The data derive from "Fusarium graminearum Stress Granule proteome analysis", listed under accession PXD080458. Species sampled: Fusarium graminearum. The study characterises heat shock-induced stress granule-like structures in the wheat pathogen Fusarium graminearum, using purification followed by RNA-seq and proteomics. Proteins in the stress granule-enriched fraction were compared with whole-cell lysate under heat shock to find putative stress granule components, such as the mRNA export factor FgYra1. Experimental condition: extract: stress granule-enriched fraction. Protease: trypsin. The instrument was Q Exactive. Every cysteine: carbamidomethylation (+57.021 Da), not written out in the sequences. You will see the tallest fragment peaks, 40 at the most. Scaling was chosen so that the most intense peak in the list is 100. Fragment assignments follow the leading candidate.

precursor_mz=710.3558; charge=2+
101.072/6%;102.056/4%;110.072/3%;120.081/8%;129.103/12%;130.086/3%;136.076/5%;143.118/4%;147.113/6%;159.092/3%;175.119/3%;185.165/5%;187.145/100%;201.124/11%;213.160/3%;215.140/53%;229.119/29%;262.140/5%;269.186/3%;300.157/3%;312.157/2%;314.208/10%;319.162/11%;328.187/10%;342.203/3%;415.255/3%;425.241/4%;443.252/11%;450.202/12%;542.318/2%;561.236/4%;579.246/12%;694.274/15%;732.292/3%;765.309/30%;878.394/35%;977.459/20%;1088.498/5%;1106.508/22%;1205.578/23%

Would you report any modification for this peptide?
No, none.

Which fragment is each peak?
- 147.11: y1
- 262.14: y2
- 319.16: y3
- 450.20: y4
- 579.25: y5
- 694.27: y6
- 765.31: y7
- 878.39: y8
- 977.46: y9
- 1106.51: y10
- 1205.58: y11
- 215.14: b2
- 314.21: b3
- 443.25: b4
- 542.32: b5
- 129.10: y1-H2O
- 130.09: y1-NH3
- 561.24: y5-H2O
- 1088.50: y10-H2O
- 425.24: b4-H2O
- 187.15: a2
- 415.26: a4
- 185.17: int. IV-CO
- 201.12: int. VE-CO
- 213.16: int. IV
- 229.12: int. VE
- 300.16: int. LAD
- 328.19: int. VEV
- 342.20: int. IVE
- 102.06: E immonium

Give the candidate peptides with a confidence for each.
TIVEVLADEMGDK, very high, 99%

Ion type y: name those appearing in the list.
y1, y2, y3, y4, y5, y6, y7, y8, y9, y10 and y11.

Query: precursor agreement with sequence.
The calculated m/z is 710.3554, so the error is +0.5 ppm.

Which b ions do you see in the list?
b2, b3, b4 and b5.

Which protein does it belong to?
DnaJ homolog 1, mitochondrial (FUG_LOCUS350226, A0A2H3FD43, Gibberella zeae), residues 452 to 464.